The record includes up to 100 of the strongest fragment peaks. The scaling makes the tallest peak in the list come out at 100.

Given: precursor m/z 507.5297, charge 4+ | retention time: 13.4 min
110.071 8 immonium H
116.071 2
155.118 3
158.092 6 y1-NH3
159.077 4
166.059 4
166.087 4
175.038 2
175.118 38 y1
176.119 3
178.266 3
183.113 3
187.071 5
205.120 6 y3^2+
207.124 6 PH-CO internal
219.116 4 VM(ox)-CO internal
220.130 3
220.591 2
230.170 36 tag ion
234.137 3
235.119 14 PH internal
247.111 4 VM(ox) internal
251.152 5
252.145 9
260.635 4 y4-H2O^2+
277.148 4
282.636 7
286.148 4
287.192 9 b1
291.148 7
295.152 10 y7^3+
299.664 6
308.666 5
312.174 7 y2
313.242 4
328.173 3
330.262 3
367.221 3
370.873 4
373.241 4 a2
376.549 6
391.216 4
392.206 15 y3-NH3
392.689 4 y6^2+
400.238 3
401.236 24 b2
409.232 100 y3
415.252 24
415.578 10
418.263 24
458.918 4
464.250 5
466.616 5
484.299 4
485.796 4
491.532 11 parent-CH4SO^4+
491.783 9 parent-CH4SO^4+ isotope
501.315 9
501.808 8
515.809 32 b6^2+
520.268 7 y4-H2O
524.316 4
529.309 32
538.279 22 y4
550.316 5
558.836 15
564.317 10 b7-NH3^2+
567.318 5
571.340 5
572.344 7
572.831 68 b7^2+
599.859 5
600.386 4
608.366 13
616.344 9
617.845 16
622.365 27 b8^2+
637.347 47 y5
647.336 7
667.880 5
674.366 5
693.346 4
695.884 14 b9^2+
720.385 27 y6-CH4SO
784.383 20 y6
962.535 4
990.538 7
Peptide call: (tmt)-GNQSGK(tmt)NVM(ox)VEPHR - 99%
PTMs: a TMT 6/10/11-plex tag on the N-terminus, a TMT 6/10/11-plex tag on K6 and oxidation on M9; Share of listed intensity explained: 62%; Bond coverage: 10 of 13; Observed mass: 2026.090 Da; Order not shown by the fragments: Q3-K6

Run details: The study's record names Homo sapiens and Rattus norvegicus. The digesting enzyme was Arg-C. Fragmentation by HCD; spectra measured on Orbitrap Fusion Lumos.